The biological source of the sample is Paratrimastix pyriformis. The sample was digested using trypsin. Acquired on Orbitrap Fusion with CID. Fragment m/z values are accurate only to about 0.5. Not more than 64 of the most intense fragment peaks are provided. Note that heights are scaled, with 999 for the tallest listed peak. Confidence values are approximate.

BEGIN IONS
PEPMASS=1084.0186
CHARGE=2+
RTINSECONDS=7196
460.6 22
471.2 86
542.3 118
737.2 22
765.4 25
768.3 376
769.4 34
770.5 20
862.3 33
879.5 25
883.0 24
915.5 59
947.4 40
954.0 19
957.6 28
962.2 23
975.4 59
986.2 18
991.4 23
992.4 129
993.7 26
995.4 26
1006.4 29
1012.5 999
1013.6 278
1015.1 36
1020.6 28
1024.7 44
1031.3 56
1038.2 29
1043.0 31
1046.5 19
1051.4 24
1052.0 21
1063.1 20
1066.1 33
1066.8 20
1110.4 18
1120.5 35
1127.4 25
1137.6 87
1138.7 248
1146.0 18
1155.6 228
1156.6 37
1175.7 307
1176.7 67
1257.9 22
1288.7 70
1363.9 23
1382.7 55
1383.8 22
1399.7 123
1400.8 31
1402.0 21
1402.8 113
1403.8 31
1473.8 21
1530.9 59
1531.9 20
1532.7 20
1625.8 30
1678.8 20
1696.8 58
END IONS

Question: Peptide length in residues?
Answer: 19 amino acid residues.

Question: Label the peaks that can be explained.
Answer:
1012.5,y9
768.3,y7
1175.7,y10
1013.6,y9 iso1
1138.7,b10-NH3
1155.6,b10
992.4,b9
1399.7,b12
542.3,y5
1402.8,y12
1137.6,b10-H2O
471.2,y4
1288.7,y11
1176.7,y10 iso1
1530.9,y14
915.5,y8
1696.8,b15
1382.7,b12-NH3
1156.6,b10 iso1
769.4,y7 iso1
862.3,b8-NH3
1403.8,y12 iso1
1400.8,b12 iso1
1625.8,b14
765.4,b7
879.5,b8
883.0,y16++
1383.8,b12-NH3 iso1
1473.8,y13
1531.9,y14 iso1
1678.8,b15-H2O

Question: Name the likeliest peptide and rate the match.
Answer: IC[Carbamidomethyl]ESFGANLYPFPEAPAQR
Match probability: 99%

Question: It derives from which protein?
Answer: V-type proton ATPase subunit a (PAPYR_10425, A0ABQ8U8U1), residues 252 to 270.